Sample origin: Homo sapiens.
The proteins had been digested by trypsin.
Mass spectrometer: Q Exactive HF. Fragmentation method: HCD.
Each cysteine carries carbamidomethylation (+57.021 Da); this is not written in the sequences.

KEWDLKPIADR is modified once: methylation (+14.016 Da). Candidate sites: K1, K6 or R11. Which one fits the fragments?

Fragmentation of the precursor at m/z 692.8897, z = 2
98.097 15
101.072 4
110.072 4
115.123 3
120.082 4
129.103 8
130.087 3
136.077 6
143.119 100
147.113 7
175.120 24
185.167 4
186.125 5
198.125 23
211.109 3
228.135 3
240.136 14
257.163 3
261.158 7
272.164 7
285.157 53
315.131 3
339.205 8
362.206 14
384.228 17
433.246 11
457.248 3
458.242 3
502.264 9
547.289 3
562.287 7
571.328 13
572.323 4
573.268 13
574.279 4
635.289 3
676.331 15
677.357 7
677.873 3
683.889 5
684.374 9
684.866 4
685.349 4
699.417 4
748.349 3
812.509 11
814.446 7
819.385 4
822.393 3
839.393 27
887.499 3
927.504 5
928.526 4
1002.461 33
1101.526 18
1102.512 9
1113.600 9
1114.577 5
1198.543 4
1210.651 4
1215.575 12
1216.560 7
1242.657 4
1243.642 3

Assigned site K1: K(me)EWDLKPIADR. b4 at 573.268, y7 at 812.509 and y9 at 1113.600: consistent with K1, not with K6. Modification at K1 explains y1 at 175.120, y5 at 571.328 and b4 at 573.268; modification at R11 does not.

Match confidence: 0.90
Labelled peaks:
115.123  a1
175.120  y1
272.164  b2
457.248  y4-NH3
458.242  b3
571.328  y5
573.268  b4
683.889  precursor-H2O++
684.374  precursor-NH3++
699.417  y6
812.509  y7
814.446  b6
1113.600  y9
1210.651  b10
1242.657  y10